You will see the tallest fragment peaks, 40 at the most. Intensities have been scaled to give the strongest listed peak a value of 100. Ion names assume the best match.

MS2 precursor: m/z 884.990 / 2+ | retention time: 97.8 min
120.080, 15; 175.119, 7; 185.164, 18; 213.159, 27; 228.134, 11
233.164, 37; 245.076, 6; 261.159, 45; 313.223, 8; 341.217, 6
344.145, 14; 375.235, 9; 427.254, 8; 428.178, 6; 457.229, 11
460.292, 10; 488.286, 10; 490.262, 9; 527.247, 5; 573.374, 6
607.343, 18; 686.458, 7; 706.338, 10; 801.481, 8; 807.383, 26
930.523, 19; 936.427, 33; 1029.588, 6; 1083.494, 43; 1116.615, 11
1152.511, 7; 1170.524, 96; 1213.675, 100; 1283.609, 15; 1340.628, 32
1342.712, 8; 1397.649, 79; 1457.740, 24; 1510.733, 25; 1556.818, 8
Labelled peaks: y1 +R at 175.119; y6 at 686.458; y7 +D at 801.481; y8 +E at 930.523; y9 +V at 1029.588; y10 +S at 1116.615; y11 +P at 1213.675; y11^2+ at 607.343; y12 +E at 1342.712; y13 +D at 1457.740; y14 +V at 1556.818; b2 +VL at 213.159; b4 +VD at 427.254; a2 at 185.164; internal VDE at 344.145; internal LVDE at 457.229
Peptide matches:
1) VLVDEPSVEDTIAILR (confident, 99%)
Monoisotopic mass: 1767.9618 Da
Share of listed intensity explained: 35%
Observed mass: 1767.965 Da
Residues the ladder does not order: V1-L2, T11-L15
Looks chimeric with: LFIGGLSFETTDDSLR, 2+, precursor 885.95. Ions: b2 at 261.159; y3 at 375.235; b5 at 488.286; y4 at 490.262; y6 at 706.338; y7 at 807.383; y8 at 936.427; y9 at 1083.494; y10 at 1170.524; y11 at 1283.609; y12 at 1340.628; y13 at 1397.649; y14 at 1510.733

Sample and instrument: The protease used was trypsin. These are HCD spectra acquired on LTQ Orbitrap.